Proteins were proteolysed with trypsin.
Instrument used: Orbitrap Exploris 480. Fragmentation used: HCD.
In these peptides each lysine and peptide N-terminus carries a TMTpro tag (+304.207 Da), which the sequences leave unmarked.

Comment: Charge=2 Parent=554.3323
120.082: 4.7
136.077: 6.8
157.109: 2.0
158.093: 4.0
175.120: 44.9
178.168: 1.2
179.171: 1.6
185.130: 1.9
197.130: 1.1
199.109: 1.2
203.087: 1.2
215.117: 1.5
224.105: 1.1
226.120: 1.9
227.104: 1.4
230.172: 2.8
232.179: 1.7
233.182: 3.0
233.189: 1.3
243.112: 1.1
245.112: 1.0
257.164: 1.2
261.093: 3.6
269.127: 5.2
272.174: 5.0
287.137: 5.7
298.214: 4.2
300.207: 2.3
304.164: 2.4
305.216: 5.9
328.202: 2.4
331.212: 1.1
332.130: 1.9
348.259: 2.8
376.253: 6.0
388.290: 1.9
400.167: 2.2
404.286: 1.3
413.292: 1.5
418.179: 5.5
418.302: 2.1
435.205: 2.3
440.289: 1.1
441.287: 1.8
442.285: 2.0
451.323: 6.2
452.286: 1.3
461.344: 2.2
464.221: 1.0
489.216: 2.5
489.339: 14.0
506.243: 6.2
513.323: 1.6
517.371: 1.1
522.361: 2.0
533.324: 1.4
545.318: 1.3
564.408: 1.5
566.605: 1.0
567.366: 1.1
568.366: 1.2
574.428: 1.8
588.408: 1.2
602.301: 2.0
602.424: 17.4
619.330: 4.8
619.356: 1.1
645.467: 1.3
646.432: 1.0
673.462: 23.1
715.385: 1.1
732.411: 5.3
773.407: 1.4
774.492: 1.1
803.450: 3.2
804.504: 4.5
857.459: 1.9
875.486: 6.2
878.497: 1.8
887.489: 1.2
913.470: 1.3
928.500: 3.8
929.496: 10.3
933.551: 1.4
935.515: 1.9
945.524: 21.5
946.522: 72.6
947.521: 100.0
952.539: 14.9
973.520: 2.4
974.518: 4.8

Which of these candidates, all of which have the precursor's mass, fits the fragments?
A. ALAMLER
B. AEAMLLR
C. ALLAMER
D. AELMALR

C
Matched b and y ions per candidate: 8 for A, 4 for B, 12 for C and 4 for D.

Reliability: secure
Peak annotations:
m/z 157.109: y1-H2O
m/z 158.093: y1-NH3
m/z 175.120: y1
m/z 245.112: y4-NH3^2
m/z 287.137: y2-NH3
m/z 298.214: internal-LLA
m/z 304.164: y2
m/z 305.216: whole tag
m/z 332.130: internal-AME
m/z 348.259: a1
m/z 376.253: b1
m/z 418.179: y3-NH3
m/z 435.205: y3
m/z 461.344: a2
m/z 489.216: y4-NH3
m/z 489.339: b2
m/z 506.243: y4
m/z 574.428: a3
m/z 602.301: y5-NH3
m/z 602.424: b3
m/z 619.330: y5
m/z 645.467: a4
m/z 673.462: b4
m/z 715.385: y6-NH3
m/z 732.411: y6
m/z 804.504: b5
m/z 933.551: b6